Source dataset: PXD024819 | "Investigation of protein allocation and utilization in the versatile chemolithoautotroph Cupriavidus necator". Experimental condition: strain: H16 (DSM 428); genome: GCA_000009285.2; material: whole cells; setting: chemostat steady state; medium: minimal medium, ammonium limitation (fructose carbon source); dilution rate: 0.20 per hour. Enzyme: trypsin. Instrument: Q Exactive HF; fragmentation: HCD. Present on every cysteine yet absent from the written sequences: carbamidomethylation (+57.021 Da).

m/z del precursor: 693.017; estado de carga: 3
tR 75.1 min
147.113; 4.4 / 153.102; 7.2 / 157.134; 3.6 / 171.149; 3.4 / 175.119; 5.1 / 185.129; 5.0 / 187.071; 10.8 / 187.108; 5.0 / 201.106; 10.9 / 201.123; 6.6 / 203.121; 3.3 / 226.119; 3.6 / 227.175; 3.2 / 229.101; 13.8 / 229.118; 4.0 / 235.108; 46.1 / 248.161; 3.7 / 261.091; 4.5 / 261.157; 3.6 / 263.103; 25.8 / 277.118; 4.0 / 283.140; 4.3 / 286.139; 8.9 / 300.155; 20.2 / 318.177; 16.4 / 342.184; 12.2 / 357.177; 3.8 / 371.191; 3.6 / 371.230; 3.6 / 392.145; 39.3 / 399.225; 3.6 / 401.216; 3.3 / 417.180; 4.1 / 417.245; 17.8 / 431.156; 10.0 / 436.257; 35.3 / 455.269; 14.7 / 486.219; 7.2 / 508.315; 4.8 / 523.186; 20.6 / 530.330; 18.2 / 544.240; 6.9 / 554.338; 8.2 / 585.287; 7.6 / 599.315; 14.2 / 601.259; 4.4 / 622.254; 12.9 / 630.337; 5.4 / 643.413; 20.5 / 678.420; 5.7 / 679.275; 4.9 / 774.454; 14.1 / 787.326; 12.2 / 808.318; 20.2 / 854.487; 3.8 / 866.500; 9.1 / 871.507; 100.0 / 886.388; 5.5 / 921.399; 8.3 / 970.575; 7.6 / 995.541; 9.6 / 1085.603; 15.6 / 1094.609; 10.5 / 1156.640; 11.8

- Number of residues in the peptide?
  19 residues.

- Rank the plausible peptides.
  DFEMVGEIADVPMILVGNK
Certainty: confident
Other possibilities: none close

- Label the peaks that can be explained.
  y1 147.113
y2 261.157
y3 318.177
y4 417.245
y5 530.330
y6 643.413
y7 774.454
y8 871.507
y8²⁺ 436.257
y9 970.575
y10 1085.603
y11 1156.640
b2 263.103
b3 392.145
b4 523.186
b5 622.254
b6 679.275
b7 808.318
b8 921.399
y8-NH3 854.487
a2 235.108
internal-IA-CO 157.134
internal-IA 185.129
internal-GE 187.071
internal-PM-CO 201.106
internal-IL 227.175
internal-PM 229.101
internal-EM 261.091
internal-FE 277.118
internal-VGE 286.139
internal-GEI 300.155
internal-PMI 342.184
internal-GEIA 371.191
internal-VGEI 399.225
internal-EMVG 417.180
internal-PMIL 455.269
internal-PMILV 554.338